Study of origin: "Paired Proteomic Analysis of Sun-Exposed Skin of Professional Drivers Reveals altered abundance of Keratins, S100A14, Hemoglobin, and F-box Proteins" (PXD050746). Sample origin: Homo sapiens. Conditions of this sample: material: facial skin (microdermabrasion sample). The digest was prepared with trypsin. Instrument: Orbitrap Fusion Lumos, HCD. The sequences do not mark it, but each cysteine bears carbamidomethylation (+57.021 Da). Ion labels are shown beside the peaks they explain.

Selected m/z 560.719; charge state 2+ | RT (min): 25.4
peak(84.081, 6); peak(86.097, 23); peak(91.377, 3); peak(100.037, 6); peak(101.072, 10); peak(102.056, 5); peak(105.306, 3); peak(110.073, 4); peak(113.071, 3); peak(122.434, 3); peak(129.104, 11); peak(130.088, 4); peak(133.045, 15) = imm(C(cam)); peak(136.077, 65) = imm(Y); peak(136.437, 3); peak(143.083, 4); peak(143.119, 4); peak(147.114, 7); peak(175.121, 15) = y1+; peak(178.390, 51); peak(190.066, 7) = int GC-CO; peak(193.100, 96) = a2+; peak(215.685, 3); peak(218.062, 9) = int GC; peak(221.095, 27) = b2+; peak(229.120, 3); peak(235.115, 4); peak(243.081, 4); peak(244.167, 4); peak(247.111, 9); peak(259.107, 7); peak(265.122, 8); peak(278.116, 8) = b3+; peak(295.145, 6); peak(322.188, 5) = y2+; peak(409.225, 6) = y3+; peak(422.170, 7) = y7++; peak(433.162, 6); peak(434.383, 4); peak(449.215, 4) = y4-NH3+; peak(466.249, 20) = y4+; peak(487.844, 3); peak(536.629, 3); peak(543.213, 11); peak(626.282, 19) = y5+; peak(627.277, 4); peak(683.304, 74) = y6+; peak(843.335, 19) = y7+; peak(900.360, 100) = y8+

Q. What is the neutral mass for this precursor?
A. From (m/z − 1.00728) × 2 we get 1119.423 Da.

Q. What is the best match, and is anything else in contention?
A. GYGCGCGSFR
Assignment confidence: 99%

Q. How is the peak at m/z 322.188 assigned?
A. That peak, m/z 322.188, is y2+: the last 2 residues (FR), charge 1+.

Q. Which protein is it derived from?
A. Keratin-associated protein 19-3 (KRTAP19-3, Q7Z4W3), residues 24 to 33; number of other genes with the same peptide: 2.

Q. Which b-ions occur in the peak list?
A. b2 and b3.